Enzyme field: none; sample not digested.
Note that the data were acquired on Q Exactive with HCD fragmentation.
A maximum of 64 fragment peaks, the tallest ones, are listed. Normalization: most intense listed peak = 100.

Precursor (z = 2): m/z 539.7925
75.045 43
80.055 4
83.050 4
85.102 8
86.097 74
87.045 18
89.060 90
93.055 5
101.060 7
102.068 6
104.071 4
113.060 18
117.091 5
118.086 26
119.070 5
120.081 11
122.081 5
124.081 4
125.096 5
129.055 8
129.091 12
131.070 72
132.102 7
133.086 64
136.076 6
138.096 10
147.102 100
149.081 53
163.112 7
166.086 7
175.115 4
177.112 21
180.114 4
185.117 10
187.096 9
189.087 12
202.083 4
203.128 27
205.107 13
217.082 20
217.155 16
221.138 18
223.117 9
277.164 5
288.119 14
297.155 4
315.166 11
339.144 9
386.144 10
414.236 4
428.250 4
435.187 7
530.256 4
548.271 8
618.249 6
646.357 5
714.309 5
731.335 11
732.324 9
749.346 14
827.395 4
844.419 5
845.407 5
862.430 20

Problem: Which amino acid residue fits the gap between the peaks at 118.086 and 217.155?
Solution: Delta = 99.069; match: valine (V) (residue mass 99.068).

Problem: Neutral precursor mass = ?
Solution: The m/z less the proton mass (1.00728), all multiplied by 2, is 1077.570 Da.

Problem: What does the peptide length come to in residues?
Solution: 10 amino acid residues.

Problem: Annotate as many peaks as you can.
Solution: y1 +V 118.086 | y2 +V 217.155 | b2 +SE 217.082 | b3 +A 288.119 | b4 +F 435.187 | b5 +L 548.271 | b7 +SN 749.346 | b8 +L 862.430 | b5-H2O 530.256 | b7-H2O 731.335 | b7-NH3 732.324 | b8-H2O 844.419 | b8-NH3 845.407 | a2 189.087 | int LSN-H2O 297.155 | int LSN 315.166 | int SNLV 414.236 | int LSNL 428.250 | immonium L/I 86.097 | immonium F 120.081

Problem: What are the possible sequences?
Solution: SEAFLSNLVV, probability 99%

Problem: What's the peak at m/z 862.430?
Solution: Ion b8 is the peak at m/z 862.430: the first 8 residues (SEAFLSNL), charge 1+.

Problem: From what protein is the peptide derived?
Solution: 26S proteasome non-ATPase regulatory subunit 12 (PSMD12, O00232), residues 389 to 398.

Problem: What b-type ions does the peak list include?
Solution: b2, b3, b4, b5, b7 and b8.

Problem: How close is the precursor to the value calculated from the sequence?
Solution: The mass error is -0.2 ppm, as the calculated m/z is 539.7926.